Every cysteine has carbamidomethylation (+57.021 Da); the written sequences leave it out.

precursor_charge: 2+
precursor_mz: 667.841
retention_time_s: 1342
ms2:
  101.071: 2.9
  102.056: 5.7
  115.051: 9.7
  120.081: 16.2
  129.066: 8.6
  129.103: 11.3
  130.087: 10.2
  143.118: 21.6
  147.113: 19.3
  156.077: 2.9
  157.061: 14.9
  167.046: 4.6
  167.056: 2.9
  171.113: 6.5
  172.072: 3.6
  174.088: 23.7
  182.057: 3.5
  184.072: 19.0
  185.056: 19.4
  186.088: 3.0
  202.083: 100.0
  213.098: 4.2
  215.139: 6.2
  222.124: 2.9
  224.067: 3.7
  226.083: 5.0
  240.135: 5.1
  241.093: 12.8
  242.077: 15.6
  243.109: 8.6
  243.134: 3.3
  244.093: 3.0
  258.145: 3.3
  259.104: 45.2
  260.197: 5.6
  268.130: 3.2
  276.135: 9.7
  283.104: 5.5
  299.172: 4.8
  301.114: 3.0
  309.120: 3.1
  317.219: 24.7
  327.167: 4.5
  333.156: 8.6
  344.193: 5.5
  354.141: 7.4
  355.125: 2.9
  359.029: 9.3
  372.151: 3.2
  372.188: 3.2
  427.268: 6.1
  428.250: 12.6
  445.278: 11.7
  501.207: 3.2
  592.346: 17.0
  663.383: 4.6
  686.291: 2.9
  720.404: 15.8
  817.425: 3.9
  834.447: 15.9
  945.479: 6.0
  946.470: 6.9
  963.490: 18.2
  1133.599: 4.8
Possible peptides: {"NSGIENGAFQGLK": "99%"}
Monoisotopic mass: 1333.6626 Da
Matched intensity: 87%
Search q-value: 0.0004
Observed mass: 1333.667 Da
Peak annotations: 101.071 Q immonium; 102.056 E immonium; 120.081 F immonium; 129.066 internal GA; 129.103 y1-H2O; 130.087 y1-NH3; 143.118 internal GI-CO; 147.113 y1; 171.113 internal GI; 172.072 internal NG; 174.088 a2; 184.072 b2-H2O; 185.056 b2-NH3; 186.088 internal QG; 202.083 b2; 215.139 internal IE-CO; 226.083 internal EN-H2O; 240.135 internal SGI-H2O; 241.093 b3-H2O; 242.077 b3-NH3; 243.109 internal NGA; 243.134 internal IE; 244.093 internal EN; 258.145 internal SGI; 259.104 b3; 260.197 y2; 276.135 internal FQ; 283.104 internal ENG-H2O; 299.172 internal QGL; 301.114 internal ENG; 317.219 y3; 333.156 internal FQG; 344.193 a4; 372.151 internal ENGA; 372.188 b4; 427.268 y4-H2O; 428.250 y4-NH3; 445.278 y4; 592.346 y5; 663.383 y6; 720.404 y7; 817.425 y8-NH3; 834.447 y8; 945.479 y9-H2O; 946.470 y9-NH3; 963.490 y9; 1133.599 y11

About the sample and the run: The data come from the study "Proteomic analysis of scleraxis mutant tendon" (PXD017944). The specimen is from Mus musculus. Conditions of this sample: material: plantaris tendon; genotype: scleraxis mutant; treatment: mechanical overload; time: 7 days overload; extract: 4 M guanidine-HCl soluble fraction. Proteolysis: trypsin. These spectra were measured on Q Exactive.